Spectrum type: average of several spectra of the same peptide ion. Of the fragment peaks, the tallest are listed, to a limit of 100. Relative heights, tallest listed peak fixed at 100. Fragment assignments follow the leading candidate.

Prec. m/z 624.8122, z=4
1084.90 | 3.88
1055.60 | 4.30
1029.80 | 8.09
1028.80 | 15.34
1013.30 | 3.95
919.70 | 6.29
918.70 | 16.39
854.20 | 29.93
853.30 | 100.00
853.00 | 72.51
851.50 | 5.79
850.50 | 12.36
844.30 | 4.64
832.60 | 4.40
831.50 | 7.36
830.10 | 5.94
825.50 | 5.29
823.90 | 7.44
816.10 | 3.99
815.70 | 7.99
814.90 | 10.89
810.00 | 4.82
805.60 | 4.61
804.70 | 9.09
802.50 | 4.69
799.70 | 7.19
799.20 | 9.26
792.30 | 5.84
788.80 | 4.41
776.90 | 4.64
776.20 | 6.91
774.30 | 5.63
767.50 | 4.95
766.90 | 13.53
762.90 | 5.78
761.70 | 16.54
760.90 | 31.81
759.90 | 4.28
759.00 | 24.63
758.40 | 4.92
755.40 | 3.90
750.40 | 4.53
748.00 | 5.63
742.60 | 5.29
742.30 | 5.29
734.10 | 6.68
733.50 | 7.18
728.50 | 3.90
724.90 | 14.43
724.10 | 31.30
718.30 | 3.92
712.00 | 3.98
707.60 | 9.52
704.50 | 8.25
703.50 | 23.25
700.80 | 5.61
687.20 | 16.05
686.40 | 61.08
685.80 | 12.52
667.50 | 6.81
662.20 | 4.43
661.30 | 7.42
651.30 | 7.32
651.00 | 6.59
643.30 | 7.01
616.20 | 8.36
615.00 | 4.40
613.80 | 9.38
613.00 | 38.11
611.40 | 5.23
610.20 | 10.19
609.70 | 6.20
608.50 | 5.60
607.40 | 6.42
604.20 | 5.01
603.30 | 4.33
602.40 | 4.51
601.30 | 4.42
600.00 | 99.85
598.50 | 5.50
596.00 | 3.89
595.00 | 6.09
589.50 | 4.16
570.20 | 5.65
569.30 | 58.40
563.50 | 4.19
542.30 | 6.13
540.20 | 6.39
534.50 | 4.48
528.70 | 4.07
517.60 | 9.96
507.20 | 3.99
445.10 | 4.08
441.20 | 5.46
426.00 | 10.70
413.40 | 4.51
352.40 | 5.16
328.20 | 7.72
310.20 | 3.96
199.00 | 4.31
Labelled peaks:
| m/z | ion |
|---|---|
| 517.60 | y(4) |
| 703.50 | y(6) +GE |
| 850.50 | y(7) +F |
| 426.00 | y(7) 2+ |
| 707.60 | y(11) 2+ |
| 804.70 | y(13) 2+ +GH |
| 853.30 | y(14) 2+ +P |
| 569.30 | y(14) 3+ |
| 918.70 | y(15) 2+ +M |
| 613.00 | y(15) 3+ |
| 1028.80 | y(17) 2+ +GY |
| 724.10 | y(18) 3+ +I |
| 799.20 | y(20) 3+ +PE |
| 328.20 | b(3) +TPE |
| 441.20 | b(4) +I |
| 661.30 | b(6) +GY |
| 792.30 | b(7) +M |
| 814.90 | b(14)-H2O 2+ |
| 686.40 | y(17) 3+ or y(6)-NH3 |
| 766.90 | y(19) 3+ or y(12)-H2O 2+ |
| 704.50 | y(6) isotope |
| 851.50 | y(7) isotope |
Likeliest peptide: TPEIGYMPGHLTWYFGEELKK (prob. 0.99)
Elemental formula: C118H170N26O32S; Explained intensity: 40%; Protein match: Protein/nucleic acid deglycase 1 (hchA, P31658)

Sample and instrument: Source organism: Escherichia coli. Fragmentation by CID. Expect fragment mass errors of up to 0.5 m/z.